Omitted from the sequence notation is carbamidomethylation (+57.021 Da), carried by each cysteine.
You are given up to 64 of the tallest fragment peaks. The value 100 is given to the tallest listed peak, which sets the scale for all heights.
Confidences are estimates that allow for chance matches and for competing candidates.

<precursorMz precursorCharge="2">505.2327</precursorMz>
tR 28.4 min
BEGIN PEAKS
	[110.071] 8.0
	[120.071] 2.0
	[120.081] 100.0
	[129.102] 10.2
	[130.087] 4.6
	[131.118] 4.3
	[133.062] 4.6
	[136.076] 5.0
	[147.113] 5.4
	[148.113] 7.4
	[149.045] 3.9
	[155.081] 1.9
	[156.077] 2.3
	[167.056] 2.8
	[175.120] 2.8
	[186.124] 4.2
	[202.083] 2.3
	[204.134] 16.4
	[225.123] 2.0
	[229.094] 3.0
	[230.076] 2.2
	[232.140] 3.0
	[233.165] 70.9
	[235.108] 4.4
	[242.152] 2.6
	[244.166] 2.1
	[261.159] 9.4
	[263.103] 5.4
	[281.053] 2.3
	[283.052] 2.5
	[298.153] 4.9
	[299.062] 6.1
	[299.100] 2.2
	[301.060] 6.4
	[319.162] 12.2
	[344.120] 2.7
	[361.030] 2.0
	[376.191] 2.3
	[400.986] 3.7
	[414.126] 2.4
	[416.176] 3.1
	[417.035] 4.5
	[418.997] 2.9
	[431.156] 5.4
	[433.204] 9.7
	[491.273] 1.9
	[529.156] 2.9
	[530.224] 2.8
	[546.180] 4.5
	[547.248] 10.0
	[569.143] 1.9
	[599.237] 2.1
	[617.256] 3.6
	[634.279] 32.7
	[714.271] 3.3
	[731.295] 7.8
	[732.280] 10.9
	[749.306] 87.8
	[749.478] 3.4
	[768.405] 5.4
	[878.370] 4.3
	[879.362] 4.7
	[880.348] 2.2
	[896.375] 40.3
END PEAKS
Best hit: LFDSNNDGK - firm, 99%
Mods: none; Formula: C42H64N12O17; Explained intensity: 78%; Bond coverage: 8 of 8; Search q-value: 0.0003; Neutral mass: 1008.451 Da; Stretches of unproven order: none
Peak annotations: y1 = 147.113; y2 = 204.134; y3 = 319.162; y4 = 433.204; y5 = 547.248; y6 = 634.279; y7 = 749.306; y8 = 896.375; b2 = 261.159; y1-H2O = 129.102; y1-NH3 = 130.087; y2-H2O = 186.124; y4-NH3 = 416.176; y5-NH3 = 530.224; y6-NH3 = 617.256; y7-H2O = 731.295; y7-NH3 = 732.280; y8-H2O = 878.370; a2 = 233.165; internal SN = 202.083; internal NN = 229.094; internal ND = 230.076; internal FD-CO = 235.108; internal FD = 263.103; internal NND = 344.120; F immonium = 120.081

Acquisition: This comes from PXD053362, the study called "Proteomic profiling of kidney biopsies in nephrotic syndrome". Sample: Homo sapiens. Recorded for this sample: material: laser-microdissected kidney biopsy tissue (FFPE); clinical group: idiopathic nephrotic syndrome. enzyme=trypsin. MS/MS on Orbitrap Exploris 480, fragmentation by HCD.